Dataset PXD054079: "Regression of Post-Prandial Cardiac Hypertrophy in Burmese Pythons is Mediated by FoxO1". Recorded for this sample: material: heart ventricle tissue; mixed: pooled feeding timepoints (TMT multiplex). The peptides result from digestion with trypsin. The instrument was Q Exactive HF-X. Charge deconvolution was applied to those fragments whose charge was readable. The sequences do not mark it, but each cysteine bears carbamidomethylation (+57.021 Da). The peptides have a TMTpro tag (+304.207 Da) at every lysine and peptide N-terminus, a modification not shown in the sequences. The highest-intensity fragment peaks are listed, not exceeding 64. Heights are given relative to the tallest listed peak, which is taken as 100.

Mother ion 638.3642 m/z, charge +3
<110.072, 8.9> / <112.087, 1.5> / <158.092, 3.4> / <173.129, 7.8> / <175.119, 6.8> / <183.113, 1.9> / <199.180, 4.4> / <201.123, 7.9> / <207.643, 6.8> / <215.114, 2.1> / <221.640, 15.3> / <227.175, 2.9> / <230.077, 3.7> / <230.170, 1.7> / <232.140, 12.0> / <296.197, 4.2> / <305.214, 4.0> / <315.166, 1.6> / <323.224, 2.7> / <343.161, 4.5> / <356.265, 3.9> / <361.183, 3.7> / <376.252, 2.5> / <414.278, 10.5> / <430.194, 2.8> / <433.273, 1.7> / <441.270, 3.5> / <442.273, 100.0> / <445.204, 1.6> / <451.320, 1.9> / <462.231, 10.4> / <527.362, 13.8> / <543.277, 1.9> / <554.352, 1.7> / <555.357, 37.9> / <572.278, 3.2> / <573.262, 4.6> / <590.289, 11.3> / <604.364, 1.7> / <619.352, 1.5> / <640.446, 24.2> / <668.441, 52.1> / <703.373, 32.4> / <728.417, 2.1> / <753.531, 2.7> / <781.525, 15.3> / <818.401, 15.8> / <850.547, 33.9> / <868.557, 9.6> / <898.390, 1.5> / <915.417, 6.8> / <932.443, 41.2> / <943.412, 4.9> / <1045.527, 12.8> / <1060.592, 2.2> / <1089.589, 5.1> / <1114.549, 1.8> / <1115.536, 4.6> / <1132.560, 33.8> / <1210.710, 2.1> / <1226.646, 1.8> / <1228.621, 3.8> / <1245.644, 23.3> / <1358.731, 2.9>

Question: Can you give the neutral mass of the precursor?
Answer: Evaluating 3 × (m/z − 1.00728) gives 1912.071 Da.

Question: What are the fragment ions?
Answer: y1 at 175.119, y2 at 232.140, y3 at 361.183, y4 at 462.231, y5 at 590.289, y6 at 703.373, y7 at 818.401, y8 at 932.443, y9 at 1045.527, y10 at 1132.560, y11 at 1245.644, y12 at 1358.731, b1 at 442.273, b1(2+) at 221.640, b2 at 555.357, b3 at 668.441, b4 at 781.525, b5 at 868.557, b8 at 1210.710, y1-NH3 at 158.092, y2-NH3 at 215.114, y4-NH3 at 445.204, y5-H2O at 572.278, y5-NH3 at 573.262, y8-NH3 at 915.417, y10-H2O at 1114.549, y10-NH3 at 1115.536, y11-NH3 at 1228.621, b5-H2O at 850.547, a1 at 414.278, a2 at 527.362, a3 at 640.446, a4 at 753.531, int LS-CO at 173.129, int LS-H2O at 183.113, int II-CO at 199.180, int LS at 201.123, int II at 227.175, int ND at 230.077, int SIN at 315.166, int IND at 343.161, int SIND at 430.194, Imm-H at 110.072, Imm-R-NH3 at 112.087, intact tag at 305.214

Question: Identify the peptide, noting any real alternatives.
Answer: HIILSINDLQTEGR 99%